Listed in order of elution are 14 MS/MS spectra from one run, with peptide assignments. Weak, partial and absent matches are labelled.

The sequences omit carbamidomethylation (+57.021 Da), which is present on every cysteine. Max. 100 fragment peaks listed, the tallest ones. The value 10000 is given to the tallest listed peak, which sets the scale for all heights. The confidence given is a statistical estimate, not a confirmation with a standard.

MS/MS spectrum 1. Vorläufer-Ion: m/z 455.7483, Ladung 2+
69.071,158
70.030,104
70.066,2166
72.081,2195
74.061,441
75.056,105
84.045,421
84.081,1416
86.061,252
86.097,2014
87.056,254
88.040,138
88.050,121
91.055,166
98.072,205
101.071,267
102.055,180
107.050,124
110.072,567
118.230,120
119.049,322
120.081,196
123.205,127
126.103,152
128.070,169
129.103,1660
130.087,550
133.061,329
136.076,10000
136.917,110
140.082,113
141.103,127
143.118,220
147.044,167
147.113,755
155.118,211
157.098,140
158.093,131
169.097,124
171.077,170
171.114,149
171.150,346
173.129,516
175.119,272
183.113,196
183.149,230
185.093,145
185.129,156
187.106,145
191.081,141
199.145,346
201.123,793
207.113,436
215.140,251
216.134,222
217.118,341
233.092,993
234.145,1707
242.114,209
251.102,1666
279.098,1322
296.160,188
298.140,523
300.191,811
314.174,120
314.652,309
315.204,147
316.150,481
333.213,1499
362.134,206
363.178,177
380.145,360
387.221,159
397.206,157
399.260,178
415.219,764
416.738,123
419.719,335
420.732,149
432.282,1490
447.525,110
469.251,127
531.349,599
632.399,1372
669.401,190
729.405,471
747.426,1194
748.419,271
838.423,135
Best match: YDTVVVSK
Certainty: very strong, 99%
Share of listed intensity explained: 68%
From protein: Large ribosomal subunit protein uL4 (rplD, B0MGT8)
Organism: Anaerostipes caccae
Order not fixed by the main ion series: none
Matched peaks:
147.11 y1
234.15 y2
333.21 y3
432.28 y4
531.35 y5
632.40 y6
747.43 y7
279.10 b2
380.15 b3
129.10 y1-H2O
130.09 y1-NH3
216.13 y2-H2O
217.12 y2-NH3
315.20 y3-H2O
362.13 b3-H2O
251.10 a2
169.10 VS-H2O internal
171.15 VV-CO internal
173.13 TV-CO internal
183.11 TV-H2O internal
187.11 VS internal
199.15 VV internal
201.12 TV internal
298.14 DTV-H2O internal
300.19 TVV internal
316.15 DTV internal
399.26 TVVV internal
415.22 DTVV internal
72.08 imm V
74.06 imm T
84.08 imm K-NH3
88.04 imm D
136.08 imm Y

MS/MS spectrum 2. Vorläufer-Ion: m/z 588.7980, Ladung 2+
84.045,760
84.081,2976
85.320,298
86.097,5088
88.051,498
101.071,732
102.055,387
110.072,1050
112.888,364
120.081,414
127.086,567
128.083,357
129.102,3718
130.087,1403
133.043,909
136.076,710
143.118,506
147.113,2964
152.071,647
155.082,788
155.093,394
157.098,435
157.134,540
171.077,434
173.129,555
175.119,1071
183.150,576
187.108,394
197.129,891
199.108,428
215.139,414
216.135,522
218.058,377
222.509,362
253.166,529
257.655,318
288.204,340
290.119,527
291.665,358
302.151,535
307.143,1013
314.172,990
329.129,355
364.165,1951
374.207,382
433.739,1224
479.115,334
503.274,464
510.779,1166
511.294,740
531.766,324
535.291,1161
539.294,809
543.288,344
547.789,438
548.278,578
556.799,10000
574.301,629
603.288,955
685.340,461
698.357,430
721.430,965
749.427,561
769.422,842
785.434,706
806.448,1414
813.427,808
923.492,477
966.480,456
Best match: LREGM[+15.9949]PIGCK
Certainty: strong, 90%
Share of listed intensity explained: 59%
From protein: Large ribosomal subunit protein uL5 (rplE, B0MGU9)
Organism: Anaerostipes caccae
Order not fixed by the main ion series: L1-M5, P6-I7
Matched peaks:
147.11 y1
307.14 y2
364.17 y3
574.30 y5
603.29 b5
302.15 b5 2+
813.43 b7
129.10 y1-H2O
130.09 y1-NH3
290.12 y2-NH3
253.17 b2-NH3
539.29 b5-CH4SO
749.43 b7-CH4SO
806.45 b8-CH4SO
966.48 b9-CH4SO
785.43 a7
556.80 precursor-CH4SO 2+
84.05 imm E-H2O
84.08 imm K-NH3
86.10 imm L/I
102.06 imm E
133.04 imm C(cam)

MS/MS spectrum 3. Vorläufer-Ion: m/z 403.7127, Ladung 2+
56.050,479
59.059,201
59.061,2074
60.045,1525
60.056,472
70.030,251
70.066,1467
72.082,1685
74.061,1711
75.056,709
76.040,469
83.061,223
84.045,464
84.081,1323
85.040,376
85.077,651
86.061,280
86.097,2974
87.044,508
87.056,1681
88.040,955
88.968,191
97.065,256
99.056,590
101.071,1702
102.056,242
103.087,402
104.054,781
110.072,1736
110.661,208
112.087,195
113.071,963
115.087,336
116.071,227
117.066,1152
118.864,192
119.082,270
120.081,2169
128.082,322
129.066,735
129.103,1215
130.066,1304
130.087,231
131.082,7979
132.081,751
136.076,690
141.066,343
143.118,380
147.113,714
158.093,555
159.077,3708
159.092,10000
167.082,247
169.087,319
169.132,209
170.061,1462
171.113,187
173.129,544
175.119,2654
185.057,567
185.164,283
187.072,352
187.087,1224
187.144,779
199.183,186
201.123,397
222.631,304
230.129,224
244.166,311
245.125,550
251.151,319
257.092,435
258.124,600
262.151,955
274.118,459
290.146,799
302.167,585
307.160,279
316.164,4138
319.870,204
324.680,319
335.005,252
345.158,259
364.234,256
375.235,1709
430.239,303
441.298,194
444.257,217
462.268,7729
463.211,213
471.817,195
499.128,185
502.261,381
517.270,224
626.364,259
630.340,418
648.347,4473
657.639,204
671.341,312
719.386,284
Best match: SAWSLSR
Certainty: very strong, 99%
Share of listed intensity explained: 54%
From protein: D-3-phosphoglycerate dehydrogenase (pdxB, B0MCE6)
Organism: Anaerostipes caccae
Order not fixed by the main ion series: none
Matched peaks:
175.12 y1
262.15 y2
375.24 y3
462.27 y4
648.35 y5
324.68 y5 2+
719.39 y6
159.08 b2
345.16 b3
158.09 y1-NH3
245.13 y2-NH3
444.26 y4-H2O
222.63 y4-H2O 2+
630.34 y5-H2O
316.16 y5-NH3 2+
141.07 b2-H2O
60.05 a1
131.08 a2
173.13 SL-CO internal
201.12 SL internal
230.13 AW-CO internal
258.12 AW internal
274.12 WS internal
86.10 imm L/I
112.09 imm R-NH3
159.09 imm W

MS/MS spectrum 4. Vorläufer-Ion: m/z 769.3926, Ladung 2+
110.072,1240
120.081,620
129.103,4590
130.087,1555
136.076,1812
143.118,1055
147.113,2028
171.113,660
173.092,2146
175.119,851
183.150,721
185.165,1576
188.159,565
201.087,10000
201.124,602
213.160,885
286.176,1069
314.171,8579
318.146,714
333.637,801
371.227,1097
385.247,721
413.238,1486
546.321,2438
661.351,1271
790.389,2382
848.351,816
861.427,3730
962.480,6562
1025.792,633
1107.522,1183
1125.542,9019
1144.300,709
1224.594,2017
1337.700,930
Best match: AELVYTAEDGTQIK
Certainty: very strong, 99%
Share of listed intensity explained: 87%
From protein: Isocitrate dehydrogenase [NADP] (ANACAC_00151, B0M9I3)
Organism: Anaerostipes caccae
Order not fixed by the main ion series: A1-E2, G10-I13
Matched peaks:
147.11 y1
546.32 y5
661.35 y6
790.39 y7
861.43 y8
962.48 y9
1125.54 y10
1224.59 y11
1337.70 y12
201.09 b2
314.17 b3
413.24 b4
129.10 y1-H2O
130.09 y1-NH3
371.23 y3-NH3
1107.52 y10-H2O
173.09 a2
286.18 a3
385.25 a4
185.17 LV-CO internal
213.16 LV internal
136.08 imm Y

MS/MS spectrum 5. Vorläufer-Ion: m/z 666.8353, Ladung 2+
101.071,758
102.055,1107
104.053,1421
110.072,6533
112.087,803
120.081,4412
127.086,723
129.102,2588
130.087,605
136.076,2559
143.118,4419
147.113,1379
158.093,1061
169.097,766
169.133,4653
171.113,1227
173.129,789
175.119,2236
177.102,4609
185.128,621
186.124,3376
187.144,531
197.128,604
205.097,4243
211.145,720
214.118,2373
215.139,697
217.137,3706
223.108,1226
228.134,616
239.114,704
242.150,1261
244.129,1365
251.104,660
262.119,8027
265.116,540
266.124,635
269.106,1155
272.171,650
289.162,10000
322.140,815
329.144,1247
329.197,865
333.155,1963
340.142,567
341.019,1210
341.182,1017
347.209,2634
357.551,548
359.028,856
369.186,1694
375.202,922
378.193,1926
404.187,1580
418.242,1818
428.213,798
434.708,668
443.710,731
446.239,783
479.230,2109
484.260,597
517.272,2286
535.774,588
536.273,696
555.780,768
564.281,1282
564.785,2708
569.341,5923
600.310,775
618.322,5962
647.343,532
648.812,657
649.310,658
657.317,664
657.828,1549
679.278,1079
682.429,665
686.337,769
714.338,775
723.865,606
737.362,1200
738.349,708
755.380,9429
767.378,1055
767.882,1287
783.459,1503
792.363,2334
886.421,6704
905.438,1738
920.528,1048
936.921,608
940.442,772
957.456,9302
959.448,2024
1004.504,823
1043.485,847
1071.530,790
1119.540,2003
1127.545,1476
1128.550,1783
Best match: GFGIAMHTLDGGR via the M+1 peak
Certainty: strong, 90%
Share of listed intensity explained: 61%
Order not fixed by the main ion series: G1-F2
Matched peaks:
175.12 y1
289.16 y3
404.19 y4
517.27 y5
618.32 y6
755.38 y7
378.19 y7 2+
886.42 y8
443.71 y8 2+
957.46 y9
479.23 y9 2+
535.77 y10 2+
564.28 y11 2+
205.10 b2
262.12 b3
375.20 b4
446.24 b5
714.34 b7
1043.49 b10
158.09 y1-NH3
600.31 y6-H2O
737.36 y7-H2O
738.35 y7-NH3
369.19 y7-H2O 2+
434.71 y8-H2O 2+
177.10 a2
347.21 a4
418.24 a5
657.32 precursor-H2O 2+
143.12 GI-CO internal
171.11 GI internal
185.13 IA internal
187.14 TL-CO internal
197.13 TL-H2O internal
215.14 TL internal
239.11 HT internal
242.15 GIA internal
269.11 MH internal
340.14 AMH internal
104.05 imm M
110.07 imm H
112.09 imm R-NH3
120.08 imm F
536.27 y10 2+ isotope
564.79 y11 2+ isotope

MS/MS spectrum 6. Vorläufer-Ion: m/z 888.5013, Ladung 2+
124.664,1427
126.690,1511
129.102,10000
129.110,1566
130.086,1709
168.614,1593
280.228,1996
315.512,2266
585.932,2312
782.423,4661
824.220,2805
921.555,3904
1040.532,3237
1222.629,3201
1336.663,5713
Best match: VLKVNDGEGQVLLTYK
Certainty: strong, 90%
Share of listed intensity explained: 68%
From protein: 4-hydroxy-3-methylbut-2-enyl diphosphate reductase (ispH, B0MJ43)
Organism: Anaerostipes caccae
Order not fixed by the main ion series: V1-L2, K3-V4, D6-E8, G9-Q10, V11-K16
Matched peaks:
921.56 y8
1222.63 y11
1336.66 y12
782.42 y14 2+
1040.53 b10
129.10 y1-H2O
130.09 y1-NH3

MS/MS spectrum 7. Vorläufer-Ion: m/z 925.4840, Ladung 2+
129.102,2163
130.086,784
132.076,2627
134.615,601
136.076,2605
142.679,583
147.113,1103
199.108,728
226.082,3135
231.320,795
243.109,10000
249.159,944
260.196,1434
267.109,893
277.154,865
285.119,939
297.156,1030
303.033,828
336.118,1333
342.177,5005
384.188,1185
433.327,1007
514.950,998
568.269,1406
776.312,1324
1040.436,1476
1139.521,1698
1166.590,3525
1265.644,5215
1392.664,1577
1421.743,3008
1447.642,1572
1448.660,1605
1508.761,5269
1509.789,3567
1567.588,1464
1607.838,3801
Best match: NQVSGVVETDDAYVIIK
Certainty: strong, 90%
Share of listed intensity explained: 62%
From protein: PPIC-type PPIASE domain protein (ANACAC_02162, B0MFR3)
Organism: Anaerostipes caccae
Order not fixed by the main ion series: N1-Q2, G5-V6, E8-I15
Matched peaks:
147.11 y1
260.20 y2
1166.59 y10
1265.64 y11
1421.74 y13
1508.76 y14
1607.84 y15
243.11 b2
342.18 b3
129.10 y1-H2O
130.09 y1-NH3
226.08 b2-NH3
568.27 b6-NH3
136.08 imm Y

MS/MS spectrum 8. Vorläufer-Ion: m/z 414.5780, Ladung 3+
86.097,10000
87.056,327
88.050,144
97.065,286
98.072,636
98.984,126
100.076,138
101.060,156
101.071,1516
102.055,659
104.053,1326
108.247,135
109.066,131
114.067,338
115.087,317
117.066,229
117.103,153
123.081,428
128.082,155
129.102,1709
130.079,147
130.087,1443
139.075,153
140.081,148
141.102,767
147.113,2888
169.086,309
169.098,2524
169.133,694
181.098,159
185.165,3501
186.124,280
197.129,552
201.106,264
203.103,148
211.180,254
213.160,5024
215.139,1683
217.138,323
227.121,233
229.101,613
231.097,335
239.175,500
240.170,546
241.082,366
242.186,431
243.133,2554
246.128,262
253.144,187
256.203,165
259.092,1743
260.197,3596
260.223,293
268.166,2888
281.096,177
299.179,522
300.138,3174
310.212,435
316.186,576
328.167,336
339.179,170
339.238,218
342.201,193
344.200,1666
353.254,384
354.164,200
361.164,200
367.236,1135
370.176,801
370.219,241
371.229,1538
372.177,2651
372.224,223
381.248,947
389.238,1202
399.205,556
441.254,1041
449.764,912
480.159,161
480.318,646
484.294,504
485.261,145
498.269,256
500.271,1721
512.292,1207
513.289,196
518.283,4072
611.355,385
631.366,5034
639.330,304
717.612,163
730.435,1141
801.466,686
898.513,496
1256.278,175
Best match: VIMPAVLEEIK
Certainty: very strong, 99%
Share of listed intensity explained: 81%
From protein: Uncharacterized protein (ANACAC_01344, B0MCQ2)
Organism: Anaerostipes caccae
Order not fixed by the main ion series: V1-I2
Matched peaks:
147.11 y1
260.20 y2
389.24 y3
518.28 y4
631.37 y5
316.19 y5 2+
730.44 y6
801.47 y7
449.76 y8 2+
213.16 b2
344.20 b3
441.25 b4
512.29 b5
611.36 b6
129.10 y1-H2O
130.09 y1-NH3
242.19 y2-H2O
371.23 y3-H2O
500.27 y4-H2O
185.17 a2
484.29 a5
141.10 PA-CO internal
169.10 PA internal
201.11 MP-CO internal
215.14 LE-CO internal
229.10 MP internal
231.10 EE-CO internal
241.08 EE-H2O internal
243.13 LE internal
259.09 EE internal
268.17 PAV internal
300.14 MPA internal
342.20 VLE internal
354.16 LEE-H2O internal
372.18 LEE internal
381.25 PAVL internal
399.21 MPAV internal
485.26 LEEI internal
639.33 PAVLEE internal
86.10 imm L/I
102.06 imm E
104.05 imm M

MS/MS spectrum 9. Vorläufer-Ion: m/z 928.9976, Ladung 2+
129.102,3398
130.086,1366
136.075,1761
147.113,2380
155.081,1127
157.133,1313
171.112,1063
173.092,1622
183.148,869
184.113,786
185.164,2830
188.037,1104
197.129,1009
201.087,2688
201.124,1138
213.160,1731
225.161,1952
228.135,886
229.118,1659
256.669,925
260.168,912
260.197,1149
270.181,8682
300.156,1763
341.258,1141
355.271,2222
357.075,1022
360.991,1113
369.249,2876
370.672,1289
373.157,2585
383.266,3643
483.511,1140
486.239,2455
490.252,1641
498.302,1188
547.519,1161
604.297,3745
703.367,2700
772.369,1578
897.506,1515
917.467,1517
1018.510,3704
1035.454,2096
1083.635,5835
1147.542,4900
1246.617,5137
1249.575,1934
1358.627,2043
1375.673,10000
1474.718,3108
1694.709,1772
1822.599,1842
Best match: IGVLVEVETDVVNDDIK
Certainty: very strong, 99%
Share of listed intensity explained: 60%
From protein: Elongation factor Ts (tsf, B0MDL8)
Organism: Anaerostipes caccae
Order not fixed by the main ion series: I1-G2, D10-V11
Matched peaks:
147.11 y1
260.20 y2
490.25 y4
604.30 y5
703.37 y6
917.47 y8
1018.51 y9
1147.54 y10
1246.62 y11
1375.67 y12
1474.72 y13
171.11 b2
270.18 b3
383.27 b4
129.10 y1-H2O
130.09 y1-NH3
1358.63 y12-NH3
355.27 a4
185.16 VL-CO internal
201.12 VE-CO internal
213.16 VL internal
229.12 VE internal
369.25 GVLV internal

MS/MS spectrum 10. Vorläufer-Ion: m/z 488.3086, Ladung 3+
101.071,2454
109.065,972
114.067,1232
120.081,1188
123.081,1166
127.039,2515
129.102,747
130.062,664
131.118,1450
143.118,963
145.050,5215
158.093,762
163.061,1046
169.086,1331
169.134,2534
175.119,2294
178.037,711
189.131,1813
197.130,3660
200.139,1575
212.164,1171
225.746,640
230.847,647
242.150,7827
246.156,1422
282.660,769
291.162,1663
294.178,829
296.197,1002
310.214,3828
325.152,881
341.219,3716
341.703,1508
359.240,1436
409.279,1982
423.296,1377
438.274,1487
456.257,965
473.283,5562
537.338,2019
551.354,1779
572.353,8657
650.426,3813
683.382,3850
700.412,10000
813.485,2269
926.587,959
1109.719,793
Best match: IQVPVLIQVNLAR
Certainty: very strong, 99%
Share of listed intensity explained: 68%
From protein: Pyridoxal phosphate homeostasis protein (ANACAC_00306, B0M9T3)
Organism: Anaerostipes caccae
Order not fixed by the main ion series: I1-Q2
Matched peaks:
175.12 y1
246.16 y2
359.24 y3
473.28 y4
572.35 y5
700.41 y6
926.59 y8
242.15 b2
341.22 b3
438.27 b4
537.34 b5
650.43 b6
158.09 y1-NH3
456.26 y4-NH3
683.38 y6-NH3
169.13 VP-CO internal
197.13 VP internal
296.20 VPV internal
310.21 PVL internal
409.28 VPVL internal
423.30 PVLI internal
551.35 PVLIQ internal
101.07 imm Q

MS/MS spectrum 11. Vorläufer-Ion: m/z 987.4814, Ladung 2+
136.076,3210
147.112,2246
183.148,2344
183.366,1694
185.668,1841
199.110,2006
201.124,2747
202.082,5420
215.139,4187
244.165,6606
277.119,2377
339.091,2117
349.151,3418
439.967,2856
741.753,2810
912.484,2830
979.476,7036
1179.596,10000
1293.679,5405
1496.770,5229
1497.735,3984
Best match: SNFEGFITVAEESTAFPK
Certainty: strong, 90%
Share of listed intensity explained: 61%
From protein: 1,4-alpha-glucan branching enzyme GlgB (glgB, B0M9W1)
Organism: Anaerostipes caccae
Order not fixed by the main ion series: S1-N2, G5-I7, T8-V9, A10-F16
Matched peaks:
147.11 y1
244.17 y2
979.48 y9
1179.60 y11
1496.77 y14
202.08 b2
349.15 b3
201.12 TV internal
215.14 IT internal
277.12 FE internal

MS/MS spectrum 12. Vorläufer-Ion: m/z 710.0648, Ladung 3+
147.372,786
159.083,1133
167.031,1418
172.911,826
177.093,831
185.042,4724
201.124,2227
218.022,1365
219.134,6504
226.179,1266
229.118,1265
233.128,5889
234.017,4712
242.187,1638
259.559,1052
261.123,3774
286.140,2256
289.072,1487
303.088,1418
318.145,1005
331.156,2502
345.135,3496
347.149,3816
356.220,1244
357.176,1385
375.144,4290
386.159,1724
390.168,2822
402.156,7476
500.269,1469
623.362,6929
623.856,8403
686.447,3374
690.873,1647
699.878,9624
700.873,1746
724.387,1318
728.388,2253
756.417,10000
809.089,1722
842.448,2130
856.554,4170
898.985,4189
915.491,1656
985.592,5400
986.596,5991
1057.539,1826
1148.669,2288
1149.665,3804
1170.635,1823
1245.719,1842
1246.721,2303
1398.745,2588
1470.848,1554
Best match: LKEAQTKEEILDIIGDLTV
Certainty: strong, 90%
Share of listed intensity explained: 28%
From protein: Mannitol-specific phosphotransferase enzyme IIA component (ANACAC_02724, B0MGK6)
Organism: Anaerostipes caccae
Order not fixed by the main ion series: L1-K2, E3-I10, L11-D12, I14-D16, T18-V19
Matched peaks:
219.13 y2
242.19 b2
1170.64 b10
1398.75 b12
699.88 b12 2+
756.42 b13 2+
898.99 b16 2+
201.12 y2-H2O
690.87 b12-H2O 2+
286.14 IGD internal
356.22 EIL internal
500.27 KEEI internal

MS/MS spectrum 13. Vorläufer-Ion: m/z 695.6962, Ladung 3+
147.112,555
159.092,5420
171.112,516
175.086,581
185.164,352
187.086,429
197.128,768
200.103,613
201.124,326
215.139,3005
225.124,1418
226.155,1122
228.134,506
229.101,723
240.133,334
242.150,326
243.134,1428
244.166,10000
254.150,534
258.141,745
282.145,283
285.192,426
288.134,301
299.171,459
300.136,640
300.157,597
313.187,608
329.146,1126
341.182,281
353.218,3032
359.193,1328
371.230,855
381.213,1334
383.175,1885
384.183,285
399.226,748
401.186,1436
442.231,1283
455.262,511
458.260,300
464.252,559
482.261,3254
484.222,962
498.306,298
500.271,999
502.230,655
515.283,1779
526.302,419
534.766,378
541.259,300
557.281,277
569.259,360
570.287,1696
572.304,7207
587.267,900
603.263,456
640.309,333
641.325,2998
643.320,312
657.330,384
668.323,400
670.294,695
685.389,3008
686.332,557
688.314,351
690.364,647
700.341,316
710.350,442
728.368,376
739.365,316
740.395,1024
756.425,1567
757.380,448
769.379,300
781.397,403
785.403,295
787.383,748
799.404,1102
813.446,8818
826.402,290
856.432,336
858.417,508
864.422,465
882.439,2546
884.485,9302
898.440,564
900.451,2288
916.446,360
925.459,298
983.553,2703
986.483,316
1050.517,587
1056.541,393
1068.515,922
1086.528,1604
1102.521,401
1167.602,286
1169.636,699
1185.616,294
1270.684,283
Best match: ELGVTPM[+15.9949]ATWVAGALGGVDPK
Certainty: weak, 50%
Close rivals: ELGVTPMATW[+15.9949]VAGALGGVDPK, weak, 45%
The fragments leave the site open.
From protein: Acetyl-CoA acetyltransferase (ANACAC_00256, B0M9N4)
Organism: Anaerostipes caccae
Matched peaks (first sequence):
147.11 y1
244.17 y2
359.19 y3
458.26 y4
515.28 y5
572.30 y6
685.39 y7
756.43 y8
813.45 y9
884.49 y10
983.55 y11
1169.64 y12
1270.68 y13
243.13 b2
300.16 b3
399.23 b4
500.27 b5
916.45 b9
1102.52 b10
226.16 y2-H2O
341.18 y3-H2O
225.12 b2-H2O
282.15 b3-H2O
381.21 b4-H2O
482.26 b5-H2O
898.44 b9-H2O
215.14 a2
371.23 a4
171.11 LG internal
200.10 AGA internal
201.12 VT internal
228.13 VAG internal
242.15 GAL internal
288.13 TW internal
299.17 VAGA internal
313.19 AGAL internal
329.15 GGVD internal
603.26 PM[+15.9949]ATW internal
159.09 imm W

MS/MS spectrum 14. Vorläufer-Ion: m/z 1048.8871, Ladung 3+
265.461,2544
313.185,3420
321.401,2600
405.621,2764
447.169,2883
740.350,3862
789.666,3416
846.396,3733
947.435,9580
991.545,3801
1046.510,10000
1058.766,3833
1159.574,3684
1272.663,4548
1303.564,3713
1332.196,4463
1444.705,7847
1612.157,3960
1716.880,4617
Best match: LGAALGGQIETFTGLTGIGDLIVTCTSVHSR
Certainty: weak, 60%
Matched peaks:
846.40 y7
947.44 y8
1046.51 y9
1159.57 y10
1272.66 y11
1444.71 y13
313.19 b4

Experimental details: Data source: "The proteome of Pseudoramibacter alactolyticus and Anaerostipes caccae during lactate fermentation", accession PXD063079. Species in the dataset: Anaerostipes caccae and Pseudoramibacter alactolyticus. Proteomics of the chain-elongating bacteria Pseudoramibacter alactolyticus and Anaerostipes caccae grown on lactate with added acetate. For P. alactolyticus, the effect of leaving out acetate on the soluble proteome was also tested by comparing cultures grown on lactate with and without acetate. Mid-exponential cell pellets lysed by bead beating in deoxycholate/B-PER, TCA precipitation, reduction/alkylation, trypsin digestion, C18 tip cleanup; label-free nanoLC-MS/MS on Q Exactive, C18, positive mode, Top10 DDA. Conditions of this sample: material: cells; time: mid-exponential phase. Protease: trypsin. Run on Q Exactive, fragmented with HCD.